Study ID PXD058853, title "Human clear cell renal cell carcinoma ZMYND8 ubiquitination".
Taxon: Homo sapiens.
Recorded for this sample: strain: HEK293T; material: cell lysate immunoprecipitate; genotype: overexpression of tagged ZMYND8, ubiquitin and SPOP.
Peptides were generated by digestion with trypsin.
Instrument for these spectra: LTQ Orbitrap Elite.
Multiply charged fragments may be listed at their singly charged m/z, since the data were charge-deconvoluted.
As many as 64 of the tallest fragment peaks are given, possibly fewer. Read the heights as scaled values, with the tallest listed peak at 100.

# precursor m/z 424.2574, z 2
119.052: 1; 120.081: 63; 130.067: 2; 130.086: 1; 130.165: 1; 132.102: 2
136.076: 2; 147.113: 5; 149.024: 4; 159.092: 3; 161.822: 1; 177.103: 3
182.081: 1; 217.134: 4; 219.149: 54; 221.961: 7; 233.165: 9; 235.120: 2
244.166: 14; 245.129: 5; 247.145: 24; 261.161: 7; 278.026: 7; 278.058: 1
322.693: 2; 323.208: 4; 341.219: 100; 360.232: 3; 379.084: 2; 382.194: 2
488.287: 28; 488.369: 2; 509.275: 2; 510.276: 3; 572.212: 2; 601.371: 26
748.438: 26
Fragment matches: 120.08 -> F immonium; 130.09 -> y1-NH3; 147.11 -> y1; 217.13 -> FP-CO internal; 219.15 -> a2; 233.17 -> FI-CO internal; 244.17 -> y2; 245.13 -> FP internal; 247.15 -> b2; 261.16 -> FI internal; 323.21 -> y3-H2O; 341.22 -> y3; 360.23 -> b3; 488.29 -> y4; 601.37 -> y5; 748.44 -> y6
Candidate peptides:
1. VFIFPPK, likely
2. VFLFPPK, long shot
Measured neutral mass: 846.500 Da